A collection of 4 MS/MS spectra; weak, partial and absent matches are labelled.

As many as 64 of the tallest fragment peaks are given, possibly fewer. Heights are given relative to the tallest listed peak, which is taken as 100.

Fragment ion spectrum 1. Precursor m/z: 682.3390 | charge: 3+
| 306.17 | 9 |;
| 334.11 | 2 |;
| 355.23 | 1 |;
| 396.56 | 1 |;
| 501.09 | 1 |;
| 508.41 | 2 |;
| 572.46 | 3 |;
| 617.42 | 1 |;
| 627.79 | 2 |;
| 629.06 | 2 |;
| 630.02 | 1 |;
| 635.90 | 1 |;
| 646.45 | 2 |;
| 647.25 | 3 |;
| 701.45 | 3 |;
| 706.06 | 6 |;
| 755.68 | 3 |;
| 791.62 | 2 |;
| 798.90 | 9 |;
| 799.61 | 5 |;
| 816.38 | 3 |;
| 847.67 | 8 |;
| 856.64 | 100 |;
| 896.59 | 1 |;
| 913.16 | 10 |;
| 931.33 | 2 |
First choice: (+57.02)-YLDSVRPLLDDEAYYR
Confidence: medium, 70%
Measured neutral mass: 2043.995 Da
Ions assigned:
| 306.17 | 9 | = a2;
| 334.11 | 2 | = b2;
| 355.23 | 1 | = ?;
| 396.56 | 1 | = ?;
| 501.09 | 1 | = ?;
| 508.41 | 2 | = ?;
| 572.46 | 3 | = y4;
| 617.42 | 1 | = ?;
| 627.79 | 2 | = y10^2;
| 629.06 | 2 | = ?;
| 630.02 | 1 | = ?;
| 635.90 | 1 | = ?;
| 646.45 | 2 | = ?;
| 647.25 | 3 | = ?;
| 701.45 | 3 | = y5;
| 706.06 | 6 | = y11^2;
| 755.68 | 3 | = y12^2;
| 791.62 | 2 | = ?;
| 798.90 | 9 | = y13^2;
| 799.61 | 5 | = ?;
| 816.38 | 3 | = y6;
| 847.67 | 8 | = y14-H2O^2;
| 856.64 | 100 | = y14^2;
| 896.59 | 1 | = ?;
| 913.16 | 10 | = y15^2;
| 931.33 | 2 | = y7

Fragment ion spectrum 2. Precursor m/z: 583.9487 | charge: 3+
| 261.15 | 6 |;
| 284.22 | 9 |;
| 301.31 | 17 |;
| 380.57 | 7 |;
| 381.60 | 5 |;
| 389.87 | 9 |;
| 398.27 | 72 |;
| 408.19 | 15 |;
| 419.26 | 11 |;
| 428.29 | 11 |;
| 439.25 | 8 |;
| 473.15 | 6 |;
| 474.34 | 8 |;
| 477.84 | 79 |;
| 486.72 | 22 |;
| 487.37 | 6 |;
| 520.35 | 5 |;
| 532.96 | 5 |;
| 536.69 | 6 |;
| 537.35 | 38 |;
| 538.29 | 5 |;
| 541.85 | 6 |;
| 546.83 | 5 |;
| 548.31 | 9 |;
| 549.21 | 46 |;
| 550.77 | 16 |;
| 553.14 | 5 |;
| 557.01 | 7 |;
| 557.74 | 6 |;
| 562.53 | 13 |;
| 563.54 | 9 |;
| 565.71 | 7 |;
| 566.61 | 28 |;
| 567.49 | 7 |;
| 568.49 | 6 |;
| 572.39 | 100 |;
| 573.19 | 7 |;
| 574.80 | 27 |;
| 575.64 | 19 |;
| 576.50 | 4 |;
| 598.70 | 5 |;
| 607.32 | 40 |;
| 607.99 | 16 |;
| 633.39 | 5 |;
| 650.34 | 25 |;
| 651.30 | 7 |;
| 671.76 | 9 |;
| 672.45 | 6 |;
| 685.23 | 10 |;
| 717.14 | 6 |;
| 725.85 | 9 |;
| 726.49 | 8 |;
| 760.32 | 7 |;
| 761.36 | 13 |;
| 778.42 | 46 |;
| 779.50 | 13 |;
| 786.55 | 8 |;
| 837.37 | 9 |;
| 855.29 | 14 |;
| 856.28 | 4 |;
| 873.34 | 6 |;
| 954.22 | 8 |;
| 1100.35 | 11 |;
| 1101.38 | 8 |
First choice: (+57.02)-LEEAGGATSVQIEM(+15.99)NK
Confidence: medium, 65%
Could also be: LE(+57.02)EAGGATSVQIEM(+15.99)NK [very low, 5%]
Measured neutral mass: 1748.824 Da
Ions assigned (best match):
| 261.15 | 6 | = y2;
| 284.22 | 9 | = ?;
| 301.31 | 17 | = ?;
| 380.57 | 7 | = ?;
| 381.60 | 5 | = ?;
| 389.87 | 9 | = y6^2;
| 398.27 | 72 | = ?;
| 408.19 | 15 | = y3;
| 419.26 | 11 | = ?;
| 428.29 | 11 | = b9-H2O^2;
| 439.25 | 8 | = y7^2;
| 473.15 | 6 | = ?;
| 474.34 | 8 | = ?;
| 477.84 | 79 | = b10-H2O^2;
| 486.72 | 22 | = b10^2;
| 487.37 | 6 | = ?;
| 520.35 | 5 | = ?;
| 532.96 | 5 | = ?;
| 536.69 | 6 | = ?;
| 537.35 | 38 | = y4;
| 538.29 | 5 | = y4 isotope;
| 541.85 | 6 | = b11-H2O^2;
| 546.83 | 5 | = ?;
| 548.31 | 9 | = ?;
| 549.21 | 46 | = ?;
| 550.77 | 16 | = b11^2;
| 553.14 | 5 | = ?;
| 557.01 | 7 | = ?;
| 557.74 | 6 | = ?;
| 562.53 | 13 | = ?;
| 563.54 | 9 | = ?;
| 565.71 | 7 | = ?;
| 566.61 | 28 | = ?;
| 567.49 | 7 | = ?;
| 568.49 | 6 | = ?;
| 572.39 | 100 | = ?;
| 573.19 | 7 | = ?;
| 574.80 | 27 | = ?;
| 575.64 | 19 | = ?;
| 576.50 | 4 | = ?;
| 598.70 | 5 | = ?;
| 607.32 | 40 | = b12^2;
| 607.99 | 16 | = ?;
| 633.39 | 5 | = y5-NH3;
| 650.34 | 25 | = y5;
| 651.30 | 7 | = y5 isotope;
| 671.76 | 9 | = b13^2;
| 672.45 | 6 | = ?;
| 685.23 | 10 | = b7;
| 717.14 | 6 | = ?;
| 725.85 | 9 | = y14^2;
| 726.49 | 8 | = ?;
| 760.32 | 7 | = y6-H2O;
| 761.36 | 13 | = y6-NH3;
| 778.42 | 46 | = y6;
| 779.50 | 13 | = y6 isotope;
| 786.55 | 8 | = b8;
| 837.37 | 9 | = ?;
| 855.29 | 14 | = ?;
| 856.28 | 4 | = ?;
| 873.34 | 6 | = b9;
| 954.22 | 8 | = ?;
| 1100.35 | 11 | = b11;
| 1101.38 | 8 | = b11 isotope

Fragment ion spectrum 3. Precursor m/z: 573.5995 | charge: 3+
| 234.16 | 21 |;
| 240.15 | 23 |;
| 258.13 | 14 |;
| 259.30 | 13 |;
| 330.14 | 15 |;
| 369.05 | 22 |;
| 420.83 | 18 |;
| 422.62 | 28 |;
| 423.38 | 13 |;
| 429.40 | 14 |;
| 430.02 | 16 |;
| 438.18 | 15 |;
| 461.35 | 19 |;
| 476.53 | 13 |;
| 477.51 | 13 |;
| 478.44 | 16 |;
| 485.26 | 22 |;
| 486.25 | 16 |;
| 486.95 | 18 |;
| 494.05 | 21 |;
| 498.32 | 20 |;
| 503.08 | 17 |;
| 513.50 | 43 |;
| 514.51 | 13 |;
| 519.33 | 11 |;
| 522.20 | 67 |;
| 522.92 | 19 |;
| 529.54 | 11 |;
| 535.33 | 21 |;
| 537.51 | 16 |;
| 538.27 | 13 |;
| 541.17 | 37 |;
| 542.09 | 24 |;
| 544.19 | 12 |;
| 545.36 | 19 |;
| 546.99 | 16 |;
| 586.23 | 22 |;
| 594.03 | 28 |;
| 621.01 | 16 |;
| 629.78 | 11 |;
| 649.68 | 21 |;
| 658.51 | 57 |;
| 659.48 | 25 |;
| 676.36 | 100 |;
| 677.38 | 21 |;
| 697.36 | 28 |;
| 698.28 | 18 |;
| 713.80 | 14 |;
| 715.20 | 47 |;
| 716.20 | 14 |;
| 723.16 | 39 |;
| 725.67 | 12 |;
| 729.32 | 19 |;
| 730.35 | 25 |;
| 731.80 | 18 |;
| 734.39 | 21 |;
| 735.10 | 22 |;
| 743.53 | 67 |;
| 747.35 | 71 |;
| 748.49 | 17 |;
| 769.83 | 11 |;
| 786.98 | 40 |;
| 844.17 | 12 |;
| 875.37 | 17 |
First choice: (+57.02)-QAEEAEEQANTNLSK
Confidence: medium, 65%
Measured neutral mass: 1717.777 Da
Ions assigned:
| 234.16 | 21 | = y2;
| 240.15 | 23 | = ?;
| 258.13 | 14 | = ?;
| 259.30 | 13 | = ?;
| 330.14 | 15 | = ?;
| 369.05 | 22 | = ?;
| 420.83 | 18 | = ?;
| 422.62 | 28 | = b7^2;
| 423.38 | 13 | = ?;
| 429.40 | 14 | = ?;
| 430.02 | 16 | = ?;
| 438.18 | 15 | = y8^2;
| 461.35 | 19 | = y4;
| 476.53 | 13 | = ?;
| 477.51 | 13 | = ?;
| 478.44 | 16 | = ?;
| 485.26 | 22 | = ?;
| 486.25 | 16 | = ?;
| 486.95 | 18 | = b8^2;
| 494.05 | 21 | = ?;
| 498.32 | 20 | = ?;
| 503.08 | 17 | = ?;
| 513.50 | 43 | = b9-H2O^2;
| 514.51 | 13 | = ?;
| 519.33 | 11 | = ?;
| 522.20 | 67 | = b9^2;
| 522.92 | 19 | = ?;
| 529.54 | 11 | = ?;
| 535.33 | 21 | = ?;
| 537.51 | 16 | = ?;
| 538.27 | 13 | = ?;
| 541.17 | 37 | = ?;
| 542.09 | 24 | = ?;
| 544.19 | 12 | = ?;
| 545.36 | 19 | = ?;
| 546.99 | 16 | = ?;
| 586.23 | 22 | = b5;
| 594.03 | 28 | = ?;
| 621.01 | 16 | = ?;
| 629.78 | 11 | = b11^2;
| 649.68 | 21 | = ?;
| 658.51 | 57 | = ?;
| 659.48 | 25 | = ?;
| 676.36 | 100 | = y6;
| 677.38 | 21 | = y6 isotope;
| 697.36 | 28 | = ?;
| 698.28 | 18 | = ?;
| 713.80 | 14 | = ?;
| 715.20 | 47 | = b6;
| 716.20 | 14 | = b6 isotope;
| 723.16 | 39 | = ?;
| 725.67 | 12 | = ?;
| 729.32 | 19 | = ?;
| 730.35 | 25 | = ?;
| 731.80 | 18 | = y13^2;
| 734.39 | 21 | = ?;
| 735.10 | 22 | = ?;
| 743.53 | 67 | = b13^2;
| 747.35 | 71 | = y7;
| 748.49 | 17 | = y7 isotope;
| 769.83 | 11 | = ?;
| 786.98 | 40 | = b14^2;
| 844.17 | 12 | = b7;
| 875.37 | 17 | = y8

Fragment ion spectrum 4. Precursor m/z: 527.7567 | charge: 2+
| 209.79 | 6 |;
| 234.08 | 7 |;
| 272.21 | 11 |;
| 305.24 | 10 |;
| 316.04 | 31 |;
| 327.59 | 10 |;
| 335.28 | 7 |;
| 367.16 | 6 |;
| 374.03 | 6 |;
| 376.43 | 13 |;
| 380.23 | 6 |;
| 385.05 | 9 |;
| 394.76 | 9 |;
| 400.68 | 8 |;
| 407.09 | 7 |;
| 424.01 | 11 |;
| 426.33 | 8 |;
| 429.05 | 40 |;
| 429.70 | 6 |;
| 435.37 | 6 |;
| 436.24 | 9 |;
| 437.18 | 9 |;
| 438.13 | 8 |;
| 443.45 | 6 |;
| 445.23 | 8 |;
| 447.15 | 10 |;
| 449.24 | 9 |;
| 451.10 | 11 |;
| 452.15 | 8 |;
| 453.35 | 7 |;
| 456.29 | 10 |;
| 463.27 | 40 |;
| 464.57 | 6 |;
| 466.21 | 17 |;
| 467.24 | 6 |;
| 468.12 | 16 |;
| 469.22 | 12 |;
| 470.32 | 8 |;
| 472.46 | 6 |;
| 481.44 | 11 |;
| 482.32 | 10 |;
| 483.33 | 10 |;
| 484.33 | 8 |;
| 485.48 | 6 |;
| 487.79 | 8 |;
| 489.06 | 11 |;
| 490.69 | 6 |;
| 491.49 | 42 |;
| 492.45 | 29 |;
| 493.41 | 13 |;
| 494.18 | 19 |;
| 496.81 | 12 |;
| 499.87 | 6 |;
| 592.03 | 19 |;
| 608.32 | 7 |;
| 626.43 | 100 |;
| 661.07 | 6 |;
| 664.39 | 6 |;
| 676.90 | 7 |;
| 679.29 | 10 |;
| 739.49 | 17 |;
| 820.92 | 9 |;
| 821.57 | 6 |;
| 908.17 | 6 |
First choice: (+57.02)-YIEESAASK
Confidence: low, 40%
Measured neutral mass: 1053.499 Da
Ions assigned:
| 209.79 | 6 | = ?;
| 234.08 | 7 | = y2;
| 272.21 | 11 | = ?;
| 305.24 | 10 | = y3;
| 316.04 | 31 | = b2-H2O;
| 327.59 | 10 | = ?;
| 335.28 | 7 | = ?;
| 367.16 | 6 | = ?;
| 374.03 | 6 | = ?;
| 376.43 | 13 | = ?;
| 380.23 | 6 | = ?;
| 385.05 | 9 | = ?;
| 394.76 | 9 | = ?;
| 400.68 | 8 | = ?;
| 407.09 | 7 | = ?;
| 424.01 | 11 | = ?;
| 426.33 | 8 | = ?;
| 429.05 | 40 | = ?;
| 429.70 | 6 | = ?;
| 435.37 | 6 | = a3;
| 436.24 | 9 | = ?;
| 437.18 | 9 | = ?;
| 438.13 | 8 | = ?;
| 443.45 | 6 | = ?;
| 445.23 | 8 | = b3-H2O or y5-H2O;
| 447.15 | 10 | = ?;
| 449.24 | 9 | = ?;
| 451.10 | 11 | = ?;
| 452.15 | 8 | = ?;
| 453.35 | 7 | = ?;
| 456.29 | 10 | = ?;
| 463.27 | 40 | = y5 or b3;
| 464.57 | 6 | = ?;
| 466.21 | 17 | = ?;
| 467.24 | 6 | = ?;
| 468.12 | 16 | = ?;
| 469.22 | 12 | = ?;
| 470.32 | 8 | = ?;
| 472.46 | 6 | = ?;
| 481.44 | 11 | = ?;
| 482.32 | 10 | = ?;
| 483.33 | 10 | = ?;
| 484.33 | 8 | = ?;
| 485.48 | 6 | = ?;
| 487.79 | 8 | = ?;
| 489.06 | 11 | = ?;
| 490.69 | 6 | = ?;
| 491.49 | 42 | = ?;
| 492.45 | 29 | = ?;
| 493.41 | 13 | = ?;
| 494.18 | 19 | = ?;
| 496.81 | 12 | = ?;
| 499.87 | 6 | = ?;
| 592.03 | 19 | = ?;
| 608.32 | 7 | = ?;
| 626.43 | 100 | = ?;
| 661.07 | 6 | = ?;
| 664.39 | 6 | = ?;
| 676.90 | 7 | = ?;
| 679.29 | 10 | = b5;
| 739.49 | 17 | = ?;
| 820.92 | 9 | = ?;
| 821.57 | 6 | = ?;
| 908.17 | 6 | = ?

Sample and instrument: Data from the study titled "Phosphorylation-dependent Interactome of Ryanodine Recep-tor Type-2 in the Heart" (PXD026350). The specimen is from Mus musculus. The study maps proteins that bind the cardiac ryanodine receptor RyR2 in mouse ventricles and asks how phosphorylation at serine 2814 changes these interactions. Wild-type ventricular lysates were pulled down with anti-RyR2 antibody, IgG isotype control or beads only. Parallel anti-RyR2 pull-downs were done from wild-type, S2814A (non-phosphorylatable) and S2814D (phosphomimetic) knock-in mice. Experimental condition: material: heart ventricle lysate; treatment: no antibody (beads only). Proteolysis: trypsin. Tandem mass spectra were obtained on LTQ Orbitrap Discovery by means of CID fragmentation. Fragments were measured at unit resolution, so match them within 0.5 m/z.